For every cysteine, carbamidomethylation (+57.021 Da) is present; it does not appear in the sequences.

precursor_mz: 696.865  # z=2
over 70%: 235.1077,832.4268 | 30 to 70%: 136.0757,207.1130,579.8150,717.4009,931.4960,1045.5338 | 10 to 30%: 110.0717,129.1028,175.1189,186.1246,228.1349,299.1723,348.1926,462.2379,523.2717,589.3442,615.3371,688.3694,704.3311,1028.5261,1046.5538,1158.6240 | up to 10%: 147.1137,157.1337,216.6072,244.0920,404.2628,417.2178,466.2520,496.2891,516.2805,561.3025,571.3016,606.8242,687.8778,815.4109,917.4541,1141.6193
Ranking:
1. YALNVDQGQTRK | 0.99
Mods: none | Chemical formula: C59H97N19O20 | Cleavages seen: 9 of 11 | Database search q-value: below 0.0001 | From protein: GntR-family transcriptional regulator (FRAAL3126, Q0RL35) | Residues: 187-198 | Taxon: Frankia alni | Neutral mass: 1391.715 Da | Residues the ladder does not order: G8-Q9, T10-R11
Labelled peaks: y1-H2O = 129.1028; imm(Y) = 136.0757; y1 = 147.1137; a2 = 207.1130; internal-LN = 228.1349; b2 = 235.1077; internal-DQ = 244.0920; internal-ALN = 299.1723; b3 = 348.1926; y3 = 404.2628; b4 = 462.2379; y8++ = 466.2520; y9++ = 523.2717; b5 = 561.3025; y10-NH3++ = 571.3016; y10++ = 579.8150; y5 = 589.3442; y11-NH3++ = 606.8242; y11++ = 615.3371; y6 = 717.4009; y7-NH3 = 815.4109; y7 = 832.4268; y8 = 931.4960; y9 = 1045.5338; y10 = 1158.6240

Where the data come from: The sample is from Frankia alni ACN14a. Enzymatic digestion was performed using trypsin. Note that the instrument was Q Exactive.